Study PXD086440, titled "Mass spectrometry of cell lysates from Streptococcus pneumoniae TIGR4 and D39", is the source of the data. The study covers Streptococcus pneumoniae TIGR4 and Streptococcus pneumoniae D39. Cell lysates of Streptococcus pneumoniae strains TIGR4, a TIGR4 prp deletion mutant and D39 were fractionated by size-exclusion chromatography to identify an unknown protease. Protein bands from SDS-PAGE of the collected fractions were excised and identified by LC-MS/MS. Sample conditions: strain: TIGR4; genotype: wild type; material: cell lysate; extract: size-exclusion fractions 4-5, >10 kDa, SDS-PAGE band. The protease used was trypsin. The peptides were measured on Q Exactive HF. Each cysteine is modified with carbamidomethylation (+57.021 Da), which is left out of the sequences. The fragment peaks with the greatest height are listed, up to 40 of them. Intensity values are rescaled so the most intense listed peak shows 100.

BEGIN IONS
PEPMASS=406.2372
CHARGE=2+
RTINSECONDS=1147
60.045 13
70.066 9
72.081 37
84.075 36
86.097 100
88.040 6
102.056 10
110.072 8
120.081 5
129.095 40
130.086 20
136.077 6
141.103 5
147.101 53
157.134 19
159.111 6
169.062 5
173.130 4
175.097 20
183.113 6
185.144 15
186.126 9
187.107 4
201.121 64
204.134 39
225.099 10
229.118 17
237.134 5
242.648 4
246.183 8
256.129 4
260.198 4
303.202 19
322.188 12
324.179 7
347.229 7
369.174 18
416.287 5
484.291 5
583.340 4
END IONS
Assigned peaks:
- 260.198: y2+
- 347.229: y3+
- 484.291: y4+
- 242.648: y4++
- 229.118: b2+
- 130.086: y1-NH3+
- 324.179: b6-H2O++
- 88.040: a1+
- 201.121: a2+
- 225.099: HS internal
- 237.134: VH internal
- 60.045: imm(S)
- 72.081: imm(V)
- 86.097: imm(L/I)
- 110.072: imm(H)
Possible identities:
* DLVHSIK - probable, 90%
Modified residues: none | Calculated mass: 810.4600 Da | Precursor mass error: -0.1 ppm | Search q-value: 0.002 | Species: Streptococcus pneumoniae | Measured neutral mass: 810.460 Da